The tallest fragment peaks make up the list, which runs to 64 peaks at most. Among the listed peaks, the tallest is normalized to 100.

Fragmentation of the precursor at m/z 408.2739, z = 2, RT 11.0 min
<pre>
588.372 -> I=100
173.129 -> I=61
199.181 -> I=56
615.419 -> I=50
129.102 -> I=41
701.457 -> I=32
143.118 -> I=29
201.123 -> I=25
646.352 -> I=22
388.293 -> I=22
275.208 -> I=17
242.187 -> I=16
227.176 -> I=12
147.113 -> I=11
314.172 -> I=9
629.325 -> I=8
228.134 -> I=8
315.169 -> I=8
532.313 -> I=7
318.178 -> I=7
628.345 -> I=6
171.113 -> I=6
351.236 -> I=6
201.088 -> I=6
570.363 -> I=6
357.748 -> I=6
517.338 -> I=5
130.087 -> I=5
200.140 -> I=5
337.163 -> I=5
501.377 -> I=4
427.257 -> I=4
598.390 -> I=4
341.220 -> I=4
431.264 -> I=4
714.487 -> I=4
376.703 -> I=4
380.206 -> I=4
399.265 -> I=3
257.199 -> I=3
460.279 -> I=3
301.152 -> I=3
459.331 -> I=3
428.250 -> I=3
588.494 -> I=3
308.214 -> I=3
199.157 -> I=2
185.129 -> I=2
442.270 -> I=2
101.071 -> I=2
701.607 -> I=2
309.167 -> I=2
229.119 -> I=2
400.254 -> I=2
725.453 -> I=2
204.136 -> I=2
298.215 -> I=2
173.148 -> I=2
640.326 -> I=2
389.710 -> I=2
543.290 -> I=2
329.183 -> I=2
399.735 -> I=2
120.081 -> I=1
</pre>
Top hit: TVNILKK (0.50); TVNLLKK (0.50)
I/L variants: identical fragment masses.
Ion assignments (top candidate):
173.129,a2
615.419,y5
129.102,y1-18
201.123,b2
388.293,y3
275.208,y2
147.113,y1
315.169,b3
357.748,y6^2
130.087,y1-17
501.377,y4
598.390,y5-17
341.220,int NIL
714.487,y6
399.265,precursor-18^2
257.199,y2-18
428.250,b4
308.214,y5^2
400.254,a4

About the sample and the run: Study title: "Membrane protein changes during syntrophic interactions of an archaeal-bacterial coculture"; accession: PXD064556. The study covers Nitratidesulfovibrio vulgaris str. Hildenborough and Methanococcus maripaludis S2. Sample conditions: treatment: monoculture; material: whole cells; medium: CCMA medium, anaerobic, 37 °C; time: stationary phase. Digest: trypsin. Peptides were fragmented with HCD and the spectra were recorded on Orbitrap Exploris 480.